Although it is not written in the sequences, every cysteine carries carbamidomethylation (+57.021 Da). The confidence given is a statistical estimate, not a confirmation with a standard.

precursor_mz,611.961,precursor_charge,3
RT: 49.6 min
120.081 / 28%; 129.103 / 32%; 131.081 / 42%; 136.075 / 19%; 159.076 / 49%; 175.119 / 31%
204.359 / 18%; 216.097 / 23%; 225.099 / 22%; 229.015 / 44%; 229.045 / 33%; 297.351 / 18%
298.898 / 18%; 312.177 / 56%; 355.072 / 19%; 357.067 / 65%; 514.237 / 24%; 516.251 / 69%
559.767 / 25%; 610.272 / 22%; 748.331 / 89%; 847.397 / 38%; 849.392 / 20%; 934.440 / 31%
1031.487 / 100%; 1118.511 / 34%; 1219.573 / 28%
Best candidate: SASQGALTSPSVSFSN(deam)HR
Reliability: confident, 98%
Modified residues: deamidation on N16 | Chemical formula: C76H120N24O29 | Explained intensity: 67% | From protein: Rho GTPase-activating protein 21 (ARHGAP21, Q5T5U3) | Species: Homo sapiens | Precursor neutral mass: 1832.861 Da
Peak annotations: y1 175.119, y2 312.177, y4 514.237, y6 748.331, y7 847.397, y8 934.440, y9 1031.487, y9^2+ 516.251, y10 1118.511, y10^2+ 559.767, y11 1219.573, b2 159.076, a2 131.081, internal SQ 216.097, imm(F) 120.081

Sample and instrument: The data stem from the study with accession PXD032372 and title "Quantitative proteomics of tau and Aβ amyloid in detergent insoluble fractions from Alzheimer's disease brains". The sample is from Homo sapiens. The digesting enzyme was trypsin. Instrument: Orbitrap Eclipse; fragmentation: HCD.